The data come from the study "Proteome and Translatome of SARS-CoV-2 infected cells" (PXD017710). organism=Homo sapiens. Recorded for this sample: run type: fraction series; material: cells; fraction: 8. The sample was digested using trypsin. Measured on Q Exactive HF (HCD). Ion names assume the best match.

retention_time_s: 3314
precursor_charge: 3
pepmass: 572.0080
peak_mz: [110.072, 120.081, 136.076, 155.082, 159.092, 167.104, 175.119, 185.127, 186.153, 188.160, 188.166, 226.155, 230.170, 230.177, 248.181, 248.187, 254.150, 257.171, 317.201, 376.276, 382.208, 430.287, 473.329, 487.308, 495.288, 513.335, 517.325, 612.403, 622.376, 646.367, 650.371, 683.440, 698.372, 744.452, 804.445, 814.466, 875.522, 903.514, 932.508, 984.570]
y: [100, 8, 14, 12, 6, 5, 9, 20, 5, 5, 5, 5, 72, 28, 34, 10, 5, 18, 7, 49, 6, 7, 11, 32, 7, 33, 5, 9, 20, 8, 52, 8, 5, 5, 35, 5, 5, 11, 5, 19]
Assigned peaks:
376.276 → y1 +K[TMT6plex]
513.335 → y2 +H
257.171 → y2++
612.403 → y3 +V
683.440 → y4 +A
317.201 → b1 +[TMT6plex]-S
430.287 → b2 +L
487.308 → b3 +G
650.371 → b4 +Y
804.445 → b6 +PG
903.514 → b7 +V
622.376 → a4
875.522 → a7
155.082 → int PG
254.150 → int PGV
382.208 → int PGVQ
110.072 → H immonium
136.076 → Y immonium
230.170 → tag ion
Peptide candidates:
1. [TMT6plex]-SLGYPGVQAVHK[TMT6plex] (confident, 99%)
Chemical formula: C73[13C]8H130N18[15N]2O20 | Matched intensity: 70% | From protein: Macrophage scavenger receptor types I and II (MSR1, P21757) | Residues: 390-401 | Taxon: Homo sapiens | Measured neutral mass: 1713.002 Da